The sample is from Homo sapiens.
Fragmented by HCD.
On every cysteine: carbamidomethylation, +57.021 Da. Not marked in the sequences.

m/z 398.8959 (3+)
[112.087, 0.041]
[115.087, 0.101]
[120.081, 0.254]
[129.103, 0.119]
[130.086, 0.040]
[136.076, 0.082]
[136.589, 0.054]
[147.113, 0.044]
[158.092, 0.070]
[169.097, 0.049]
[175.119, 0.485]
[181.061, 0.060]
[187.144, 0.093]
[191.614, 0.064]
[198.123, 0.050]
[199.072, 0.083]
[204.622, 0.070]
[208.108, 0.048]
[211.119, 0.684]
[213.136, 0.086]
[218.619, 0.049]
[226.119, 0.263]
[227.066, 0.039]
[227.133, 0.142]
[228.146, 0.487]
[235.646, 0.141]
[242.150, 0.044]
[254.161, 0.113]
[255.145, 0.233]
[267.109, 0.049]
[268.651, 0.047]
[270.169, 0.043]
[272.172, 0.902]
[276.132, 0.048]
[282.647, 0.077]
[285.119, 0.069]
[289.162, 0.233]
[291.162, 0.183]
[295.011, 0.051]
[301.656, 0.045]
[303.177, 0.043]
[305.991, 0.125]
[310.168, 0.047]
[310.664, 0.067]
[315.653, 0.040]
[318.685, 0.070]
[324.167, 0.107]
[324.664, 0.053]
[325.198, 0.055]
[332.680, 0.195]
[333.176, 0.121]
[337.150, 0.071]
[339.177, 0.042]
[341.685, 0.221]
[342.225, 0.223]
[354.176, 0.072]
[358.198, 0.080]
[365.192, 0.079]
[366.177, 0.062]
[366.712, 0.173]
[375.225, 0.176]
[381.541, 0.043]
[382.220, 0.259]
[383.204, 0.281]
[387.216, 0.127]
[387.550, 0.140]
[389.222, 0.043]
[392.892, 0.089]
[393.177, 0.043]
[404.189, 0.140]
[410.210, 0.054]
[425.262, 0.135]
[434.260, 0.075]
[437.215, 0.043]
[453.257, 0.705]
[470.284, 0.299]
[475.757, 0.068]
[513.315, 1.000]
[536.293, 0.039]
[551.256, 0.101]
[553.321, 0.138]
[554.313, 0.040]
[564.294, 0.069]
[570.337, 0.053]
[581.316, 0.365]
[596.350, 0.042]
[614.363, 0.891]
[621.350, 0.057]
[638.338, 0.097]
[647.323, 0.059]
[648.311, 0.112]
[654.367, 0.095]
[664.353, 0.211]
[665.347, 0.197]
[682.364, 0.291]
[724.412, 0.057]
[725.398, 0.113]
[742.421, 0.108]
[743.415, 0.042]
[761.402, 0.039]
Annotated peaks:
* 175.119 = y1 +R
* 272.172 = y2 +P
* 136.589 = y2²⁺
* 513.315 = y4 +IQ
* 614.363 = y5 +T
* 742.421 = y6 +Q
* 228.146 = b2 +AR
* 325.198 = b3 +P
* 453.257 = b4 +Q
* 227.133 = b4²⁺
* 581.316 = b5 +Q
* 291.162 = b5²⁺
* 682.364 = b6 +T
* 341.685 = b6²⁺
* 158.092 = y1-NH3
* 254.161 = y2-H2O
* 255.145 = y2-NH3
* 382.220 = y3-H2O
* 383.204 = y3-NH3
* 596.350 = y5-H2O
* 724.412 = y6-H2O
* 725.398 = y6-NH3
* 475.757 = y8-NH3²⁺
* 553.321 = y9-H2O²⁺
* 211.119 = b2-NH3
* 218.619 = b4-NH3²⁺
* 564.294 = b5-NH3
* 282.647 = b5-NH3²⁺
* 664.353 = b6-H2O
* 332.680 = b6-H2O²⁺
* 333.176 = b6-NH3²⁺
* 389.222 = b7-H2O²⁺
* 425.262 = a4
* 654.367 = a6
* 392.892 = precursor-H2O³⁺
* 198.123 = PQ-CO internal
* 226.119 = PQ internal
* 242.150 = IQ internal
* 354.176 = PQQ internal
* 112.087 = imm. R-NH3
Candidates: {"ARPQQTIQPR": "high, 99%"}
Chemical formula: C50H87N19O15
Precursor mass error: +2.5 ppm
Intensity explained: 65%
Taxon: Homo sapiens